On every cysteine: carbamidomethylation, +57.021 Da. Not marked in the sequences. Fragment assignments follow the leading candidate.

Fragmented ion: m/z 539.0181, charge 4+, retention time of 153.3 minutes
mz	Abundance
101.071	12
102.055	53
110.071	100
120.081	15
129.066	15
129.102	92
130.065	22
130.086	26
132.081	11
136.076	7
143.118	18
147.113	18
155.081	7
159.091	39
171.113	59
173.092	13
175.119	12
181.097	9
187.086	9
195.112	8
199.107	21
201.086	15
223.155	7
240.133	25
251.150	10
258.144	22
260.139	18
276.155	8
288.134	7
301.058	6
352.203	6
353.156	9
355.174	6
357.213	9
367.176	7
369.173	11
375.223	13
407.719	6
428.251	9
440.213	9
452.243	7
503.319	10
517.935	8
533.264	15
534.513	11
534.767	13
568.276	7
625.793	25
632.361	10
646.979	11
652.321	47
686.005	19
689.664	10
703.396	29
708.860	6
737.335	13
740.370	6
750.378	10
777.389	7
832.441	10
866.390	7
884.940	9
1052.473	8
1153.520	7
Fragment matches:
147.113	y1 +K
276.155	y2 +E
375.223	y3 +V
503.319	y4 +K
632.361	y5 +E
703.396	y6 +A
352.203	y6^2
832.441	y7 +E
452.243	y8^2 +A
652.321	y12^2
708.860	y13^2 +L
777.389	y14^2 +H
884.940	y16^2 +SQ
686.005	y18^3 +TW
199.107	b2 +PT
737.335	b6
369.173	b6^2
568.276	b10^2
625.793	b11^2 +D
129.102	y1-H2O
130.086	y1-NH3
258.144	y2-H2O
357.213	y3-H2O
407.719	y7-H2O^2
181.097	b2-H2O
367.176	b3-H2O
171.113	a2
534.513	precursor-H2O^4
534.767	precursor-NH3^4
173.092	internal AE-CO
201.086	internal AE
223.155	internal HL-CO
251.150	internal HL
260.139	internal TW-CO
288.134	internal TW
353.156	internal SQH
428.251	internal AEKV
101.071	imm(Q)
102.055	imm(E)
110.071	imm(H)
159.091	imm(W)
Assignment: PTWSQHLGLDDAEAEKVEK, probability 0.99
PTMs: none | Monoisotopic mass: 2152.0437 Da | Mass error: -0.2 ppm

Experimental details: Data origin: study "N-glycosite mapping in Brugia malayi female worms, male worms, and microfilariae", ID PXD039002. The sample comes from Brugia malayi. Sample details: material: whole worms; time: adult male; treatment: PNGase F deglycosylation in 18O water; extract: total tryptic peptides (no enrichment). Protease: trypsin. Data acquired on Q Exactive.